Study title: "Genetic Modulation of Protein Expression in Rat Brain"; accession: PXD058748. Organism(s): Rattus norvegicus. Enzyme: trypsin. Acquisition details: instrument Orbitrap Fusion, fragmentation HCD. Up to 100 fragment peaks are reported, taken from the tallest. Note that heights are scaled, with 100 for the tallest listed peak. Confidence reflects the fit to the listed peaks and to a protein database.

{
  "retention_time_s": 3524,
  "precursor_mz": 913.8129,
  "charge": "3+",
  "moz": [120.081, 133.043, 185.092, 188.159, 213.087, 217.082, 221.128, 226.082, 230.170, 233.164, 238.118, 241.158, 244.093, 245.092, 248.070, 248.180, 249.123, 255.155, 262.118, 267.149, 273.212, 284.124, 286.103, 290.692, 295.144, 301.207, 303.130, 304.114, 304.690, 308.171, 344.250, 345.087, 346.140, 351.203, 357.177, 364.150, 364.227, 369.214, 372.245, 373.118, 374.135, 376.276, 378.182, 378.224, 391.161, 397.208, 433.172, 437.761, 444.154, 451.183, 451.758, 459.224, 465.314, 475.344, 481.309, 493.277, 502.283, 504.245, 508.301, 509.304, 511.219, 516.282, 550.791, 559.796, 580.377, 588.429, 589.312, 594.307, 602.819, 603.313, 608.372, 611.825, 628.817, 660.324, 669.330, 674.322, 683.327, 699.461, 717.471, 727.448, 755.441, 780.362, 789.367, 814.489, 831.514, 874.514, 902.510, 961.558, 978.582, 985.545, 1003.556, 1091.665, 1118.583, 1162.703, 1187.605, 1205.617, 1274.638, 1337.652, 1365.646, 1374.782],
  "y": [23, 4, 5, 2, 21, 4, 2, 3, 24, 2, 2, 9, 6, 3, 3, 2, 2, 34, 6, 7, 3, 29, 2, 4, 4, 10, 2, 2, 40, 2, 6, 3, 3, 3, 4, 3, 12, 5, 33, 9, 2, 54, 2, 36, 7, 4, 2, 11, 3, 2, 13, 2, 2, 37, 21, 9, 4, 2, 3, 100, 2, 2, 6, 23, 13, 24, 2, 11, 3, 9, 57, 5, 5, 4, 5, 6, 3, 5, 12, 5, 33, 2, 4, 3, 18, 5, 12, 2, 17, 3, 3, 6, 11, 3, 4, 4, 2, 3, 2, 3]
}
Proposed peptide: [+229.1629]-AAHVFFTDSC[+57.0215]PDALFNELVK[+229.1629] (prob. 0.99)
Formula: C120[13C]8H193N27[15N]2O35S
Matched intensity: 90%
Bond coverage: 18 of 19
Species: Rattus norvegicus
Residues whose order the peaks leave open: P11-D12
Explained peaks:
  376.276 y1
  475.344 y2
  588.429 y3
  717.471 y4
  831.514 y5
  978.582 y6
  1091.665 y7
  1162.703 y8
  1374.782 y10
  301.207 b1
  372.245 b2
  509.304 b3
  255.155 b3^2
  608.372 b4
  304.690 b4^2
  755.441 b5
  378.224 b5^2
  902.510 b6
  451.758 b6^2
  1003.556 b7
  502.283 b7^2
  1118.583 b8
  559.796 b8^2
  1205.617 b9
  603.313 b9^2
  1365.646 b10
  683.327 b10^2
  789.367 b12^2
  699.461 y4-H2O
  814.489 y5-NH3
  961.558 y6-NH3
  985.545 b7-H2O
  493.277 b7-H2O^2
  550.791 b8-H2O^2
  1187.605 b9-H2O
  594.307 b9-H2O^2
  674.322 b10-H2O^2
  780.362 b12-H2O^2
  273.212 a1
  344.250 a2
  481.309 a3
  580.377 a4
  727.448 a5
  874.514 a6
  1337.652 a10
  185.092 int PD-CO
  213.087 int PD
  217.082 int TD
  221.128 int FT-CO
  226.082 int NE-H2O
  244.093 int NE
  248.070 int SC[+57.0215]
  249.123 int FT
  262.118 int FN
  267.149 int FF-CO
  284.124 int PDA
  286.103 int TDS-H2O
  295.144 int FF
  304.114 int TDS
  308.171 int AHV
  346.140 int FTD-H2O
  357.177 int NEL
  364.150 int FTD
  373.118 int C[+57.0215]PD
  391.161 int FNE
  397.208 int PDAL
  444.154 int C[+57.0215]PDA
  451.183 int FTDS
  504.245 int LFNE
  511.219 int FFTD
  120.081 imm(F)
  133.043 imm(C(cam))
  230.170 intact tag